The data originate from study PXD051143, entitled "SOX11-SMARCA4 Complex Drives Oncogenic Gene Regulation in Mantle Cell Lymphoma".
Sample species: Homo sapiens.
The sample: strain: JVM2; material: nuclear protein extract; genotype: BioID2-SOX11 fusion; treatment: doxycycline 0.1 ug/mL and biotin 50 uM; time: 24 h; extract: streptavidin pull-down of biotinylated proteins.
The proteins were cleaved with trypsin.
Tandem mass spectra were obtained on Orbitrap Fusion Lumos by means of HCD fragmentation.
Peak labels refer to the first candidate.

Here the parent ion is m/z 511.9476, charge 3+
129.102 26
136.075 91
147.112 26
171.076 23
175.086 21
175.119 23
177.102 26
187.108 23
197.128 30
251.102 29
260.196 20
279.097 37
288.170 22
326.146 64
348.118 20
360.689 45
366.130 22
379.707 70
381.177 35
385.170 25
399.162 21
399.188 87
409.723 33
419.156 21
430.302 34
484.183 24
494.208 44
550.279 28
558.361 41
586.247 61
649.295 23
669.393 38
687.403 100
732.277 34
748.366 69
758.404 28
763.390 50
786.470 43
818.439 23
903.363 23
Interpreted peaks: 147.11 [y1], 260.20 [y2], 430.30 [y4], 558.36 [y5], 687.40 [y6], 786.47 [y7], 649.30 [b4], 748.37 [b5], 129.10 [y1-H2O], 669.39 [y6-H2O]
ID: FWK[Carboxymethyl]EVVEQGLLK
Estimated confidence: 0.70
Precursor neutral mass: 1532.821 Da